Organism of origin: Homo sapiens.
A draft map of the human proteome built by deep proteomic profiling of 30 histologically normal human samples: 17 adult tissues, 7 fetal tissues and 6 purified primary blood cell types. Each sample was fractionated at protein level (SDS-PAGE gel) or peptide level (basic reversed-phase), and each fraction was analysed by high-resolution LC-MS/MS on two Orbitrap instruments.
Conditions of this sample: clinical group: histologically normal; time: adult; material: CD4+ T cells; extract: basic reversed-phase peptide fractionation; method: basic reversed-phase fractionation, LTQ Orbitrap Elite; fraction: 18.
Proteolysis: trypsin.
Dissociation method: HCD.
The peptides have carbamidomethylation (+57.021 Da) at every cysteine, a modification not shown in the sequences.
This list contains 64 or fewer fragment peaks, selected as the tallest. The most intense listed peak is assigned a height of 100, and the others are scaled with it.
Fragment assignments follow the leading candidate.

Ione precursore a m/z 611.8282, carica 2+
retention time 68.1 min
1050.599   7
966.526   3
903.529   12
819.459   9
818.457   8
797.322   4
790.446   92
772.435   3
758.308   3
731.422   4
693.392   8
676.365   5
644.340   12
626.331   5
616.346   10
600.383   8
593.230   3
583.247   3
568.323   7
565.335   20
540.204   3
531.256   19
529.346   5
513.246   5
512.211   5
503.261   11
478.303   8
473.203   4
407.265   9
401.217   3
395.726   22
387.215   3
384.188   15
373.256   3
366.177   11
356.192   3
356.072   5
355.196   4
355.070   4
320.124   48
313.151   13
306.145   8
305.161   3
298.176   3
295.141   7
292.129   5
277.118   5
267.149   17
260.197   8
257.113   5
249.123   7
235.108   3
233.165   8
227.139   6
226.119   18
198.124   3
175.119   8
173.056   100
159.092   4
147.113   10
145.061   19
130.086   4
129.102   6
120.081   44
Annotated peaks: 147.113 y1; 260.197 y2; 407.265 y3; 478.303 y4; 565.335 y5; 693.392 y6; 790.446 y7; 395.726 y7^2; 903.529 y8; 1050.599 y9; 173.056 b1; 320.124 b2; 129.102 y1-H2O; 130.086 y1-NH3; 676.365 y6-NH3; 772.435 y7-H2O; 387.215 y7-NH3^2; 145.061 a1; 292.129 a2; 198.124 internal PQ-CO; 226.119 internal PQ; 295.141 internal PQS-H2O; 306.145 internal SAF; 313.151 internal PQS; 384.188 internal PQSA; 531.256 internal PQSAF; 644.340 internal PQSAFL; 120.081 Imm-F
Interpretation: [+43.0058]-EFLPQSAFLK, near certain, 99%
Mods: carbamylation on the N-terminus | Elemental formula: C58H87N13O16 | Monoisotopic mass: 1221.6394 Da | Precursor mass error: +2.0 ppm | Bonds covered: 9 of 9 | Organism: Homo sapiens | Order taken from the database: none